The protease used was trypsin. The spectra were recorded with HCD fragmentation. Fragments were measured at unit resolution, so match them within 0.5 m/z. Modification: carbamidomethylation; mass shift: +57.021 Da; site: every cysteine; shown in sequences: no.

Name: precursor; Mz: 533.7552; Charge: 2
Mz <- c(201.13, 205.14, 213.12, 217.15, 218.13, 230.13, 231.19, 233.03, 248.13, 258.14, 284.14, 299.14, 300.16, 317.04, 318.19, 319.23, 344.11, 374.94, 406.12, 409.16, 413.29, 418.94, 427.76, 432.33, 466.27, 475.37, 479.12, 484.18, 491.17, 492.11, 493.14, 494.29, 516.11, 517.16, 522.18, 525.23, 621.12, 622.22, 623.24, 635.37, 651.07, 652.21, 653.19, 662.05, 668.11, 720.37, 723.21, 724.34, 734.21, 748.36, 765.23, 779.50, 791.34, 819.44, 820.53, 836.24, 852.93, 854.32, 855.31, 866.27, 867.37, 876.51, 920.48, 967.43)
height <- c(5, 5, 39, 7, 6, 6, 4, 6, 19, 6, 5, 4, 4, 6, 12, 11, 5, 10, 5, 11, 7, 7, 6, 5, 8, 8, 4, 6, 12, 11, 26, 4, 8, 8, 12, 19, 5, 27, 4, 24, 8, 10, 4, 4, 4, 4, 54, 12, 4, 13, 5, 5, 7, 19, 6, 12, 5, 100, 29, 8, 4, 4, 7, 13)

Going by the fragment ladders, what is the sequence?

The precursor m/z of 533.7552 at charge 2+ translates to a neutral mass of 1065.496 Da.

y series, read from the C-terminus, beginning at water plus a proton (19.018):
y? 406.12: +387.10 = residues left unassigned
y? 493.14: +87.02 = S
y? 622.22: +129.08 = E
y? 723.21: +100.99 = T
y? 854.32: +131.11 = M
y? 967.43: +113.11 = L/I
End of the y ladder to MH+: 99.07 = V

b ladder from the N-terminus, baseline proton = 1.007:
b2 213.12: +212.11 = possibly D + P, or L/I + V
b3 344.11: +130.99 = M

Partial sequence: VLMTES[387.10 Da]. Any L could be I.

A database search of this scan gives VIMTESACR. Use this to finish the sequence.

AC[Carbamidomethyl]R weighs 387.169, for the gap of 387.10.
Calculated mass 1065.495 Da; observed 1065.496 Da.

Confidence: very strong
Peak annotations: 213.12: b2 | 317.04: y2-H2O | 344.11: b3 | 406.12: y3 | 475.37: y8-H2O^2 | 484.18: y8^2 | 493.14: y4 | 494.29: y4 13C | 622.22: y5 | 623.24: y5 13C | 723.21: y6 | 724.34: y6 13C | 836.24: y7-H2O | 854.32: y7 | 855.31: y7 13C | 967.43: y8